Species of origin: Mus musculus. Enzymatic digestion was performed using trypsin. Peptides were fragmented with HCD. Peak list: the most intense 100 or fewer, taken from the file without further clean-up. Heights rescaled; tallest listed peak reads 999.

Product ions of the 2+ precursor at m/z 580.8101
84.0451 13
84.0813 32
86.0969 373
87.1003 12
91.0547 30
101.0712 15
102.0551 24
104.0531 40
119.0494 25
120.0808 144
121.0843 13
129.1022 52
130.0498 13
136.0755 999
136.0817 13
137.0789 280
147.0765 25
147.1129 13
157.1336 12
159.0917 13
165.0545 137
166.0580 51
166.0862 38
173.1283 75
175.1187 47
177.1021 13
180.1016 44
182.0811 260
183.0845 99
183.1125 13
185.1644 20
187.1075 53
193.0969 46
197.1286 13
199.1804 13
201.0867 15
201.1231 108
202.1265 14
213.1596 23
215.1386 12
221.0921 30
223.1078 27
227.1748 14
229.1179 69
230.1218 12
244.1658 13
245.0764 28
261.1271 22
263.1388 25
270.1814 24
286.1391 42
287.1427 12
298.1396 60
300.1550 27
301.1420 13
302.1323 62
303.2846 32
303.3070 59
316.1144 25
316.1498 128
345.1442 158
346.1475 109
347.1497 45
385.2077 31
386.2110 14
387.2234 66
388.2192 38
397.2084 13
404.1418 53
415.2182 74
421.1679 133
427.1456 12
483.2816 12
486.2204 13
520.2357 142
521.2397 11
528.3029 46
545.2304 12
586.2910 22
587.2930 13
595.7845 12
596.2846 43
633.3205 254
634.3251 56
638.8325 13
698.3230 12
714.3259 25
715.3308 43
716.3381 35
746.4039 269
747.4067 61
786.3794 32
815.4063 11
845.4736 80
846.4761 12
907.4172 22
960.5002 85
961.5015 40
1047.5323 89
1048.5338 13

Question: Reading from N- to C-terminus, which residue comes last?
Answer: Arginine, i.e. R.

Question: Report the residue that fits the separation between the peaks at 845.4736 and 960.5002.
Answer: A difference of 115.0266 is observed; it matches aspartate (D), residue mass 115.0269.

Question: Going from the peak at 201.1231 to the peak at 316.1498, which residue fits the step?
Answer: Taking the difference yields 115.0267, in agreement with aspartate (D), residue mass 115.0269.

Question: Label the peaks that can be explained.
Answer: Imm-L/I at 86.0969; Imm-L/I 13C at 87.1003; a2 at 173.1283; y1 at 175.1187; b2-H2O at 183.1125; b2 at 201.1231; b2 13C at 202.1265; b3-H2O at 298.1396; internal-SDV at 302.1323; b3 at 316.1498; a4 at 387.2234; b4-H2O at 397.2084; y3-NH3 at 404.1418; b4 at 415.2182; y3 at 421.1679; y4 at 520.2357; y4 13C at 521.2397; b5 at 528.3029; y5 at 633.3205; y5 13C at 634.3251; y6 at 746.4039; y6 13C at 747.4067; y7 at 845.4736; y7 13C at 846.4761; y8 at 960.5002; y8 13C at 961.5015; y9 at 1047.5323; y9 13C at 1048.5338

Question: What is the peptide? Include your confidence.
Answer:
1. ISDVLLVPC(+45.99)R - 0.99

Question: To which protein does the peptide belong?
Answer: Zinc finger protein 638 (Znf638, Q61464), residues 703 to 712 (shared; other genes: 1).

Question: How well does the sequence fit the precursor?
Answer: The theoretical m/z is 580.8119, which gives an error of -3.2 ppm.

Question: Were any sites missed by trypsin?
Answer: Zero missed sites.